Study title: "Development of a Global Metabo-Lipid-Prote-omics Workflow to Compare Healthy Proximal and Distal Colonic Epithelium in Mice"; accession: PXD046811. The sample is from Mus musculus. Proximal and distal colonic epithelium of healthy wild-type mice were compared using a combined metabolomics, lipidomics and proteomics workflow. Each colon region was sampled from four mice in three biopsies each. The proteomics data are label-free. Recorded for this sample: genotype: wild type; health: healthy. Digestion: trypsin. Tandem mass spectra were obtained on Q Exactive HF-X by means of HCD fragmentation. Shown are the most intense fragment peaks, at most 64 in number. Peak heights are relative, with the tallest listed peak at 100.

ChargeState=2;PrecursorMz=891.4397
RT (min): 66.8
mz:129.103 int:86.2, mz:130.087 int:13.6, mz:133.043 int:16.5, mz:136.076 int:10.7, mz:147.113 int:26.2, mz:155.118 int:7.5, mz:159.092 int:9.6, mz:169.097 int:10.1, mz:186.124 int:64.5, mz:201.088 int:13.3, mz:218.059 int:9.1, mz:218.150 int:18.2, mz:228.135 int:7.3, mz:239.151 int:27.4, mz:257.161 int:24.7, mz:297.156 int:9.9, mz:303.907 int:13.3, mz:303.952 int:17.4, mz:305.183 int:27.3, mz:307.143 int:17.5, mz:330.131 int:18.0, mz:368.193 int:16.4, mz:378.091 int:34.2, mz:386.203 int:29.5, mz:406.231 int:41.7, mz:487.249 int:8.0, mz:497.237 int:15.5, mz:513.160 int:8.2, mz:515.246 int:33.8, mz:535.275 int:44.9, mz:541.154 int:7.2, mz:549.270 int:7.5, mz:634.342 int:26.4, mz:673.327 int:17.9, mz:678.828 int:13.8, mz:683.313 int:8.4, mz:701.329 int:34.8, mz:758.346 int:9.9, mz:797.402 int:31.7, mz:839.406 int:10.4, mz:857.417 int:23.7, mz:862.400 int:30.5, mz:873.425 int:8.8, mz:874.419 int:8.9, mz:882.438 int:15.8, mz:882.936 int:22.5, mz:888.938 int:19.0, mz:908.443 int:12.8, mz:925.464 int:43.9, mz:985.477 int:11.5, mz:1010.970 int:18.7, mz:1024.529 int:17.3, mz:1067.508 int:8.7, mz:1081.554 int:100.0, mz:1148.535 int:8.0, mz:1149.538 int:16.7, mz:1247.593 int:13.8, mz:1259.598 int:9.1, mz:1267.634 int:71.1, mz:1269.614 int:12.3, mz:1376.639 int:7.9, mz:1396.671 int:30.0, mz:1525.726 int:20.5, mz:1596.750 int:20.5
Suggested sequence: GKAEEWGVQYVETSAK (confidence 0.99)
Modifications: none; Chemical formula: C79H120N20O27; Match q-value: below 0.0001; Taxon: Mus musculus; Observed mass: 1780.865 Da; Residues the ladder does not order: G1-K2
Matched peaks: y1-H2O 129.10 | y1-NH3 130.09 | immonium Y 136.08 | y1 147.11 | immonium W 159.09 | b2-NH3 169.10 | b2 186.12 | internal-AE 201.09 | y2 218.15 | internal-VQ 228.14 | b3-H2O 239.15 | b3 257.16 | y3 305.18 | internal-AEE 330.13 | b4-H2O 368.19 | b4 386.20 | y4 406.23 | a5 487.25 | b5-H2O 497.24 | b5 515.25 | y5 535.28 | y6 634.34 | a6 673.33 | b6-H2O 683.31 | b6 701.33 | b7 758.35 | y7 797.40 | b8-H2O 839.41 | b8 857.42 | p-H2O++ 882.44 | p-NH3++ 882.94 | y8-NH3 908.44 | y8 925.46 | b9 985.48 | y9 1024.53 | y10 1081.55 | b10 1148.54 | b11 1247.59 | y11 1267.63 | b12 1376.64 | y12 1396.67 | y13 1525.73 | y14 1596.75
Probable co-eluting peptide: C[Carbamidomethyl]GC[Carbamidomethyl]YIEDTRYPPGGSVPTDEIC[Carbamidomethyl]K (3+, m/z 892.06): b2 218.06 | y2 307.14 | b3 378.09 | b4 541.15 | y4 549.27 | y7 862.40 | y12 1259.60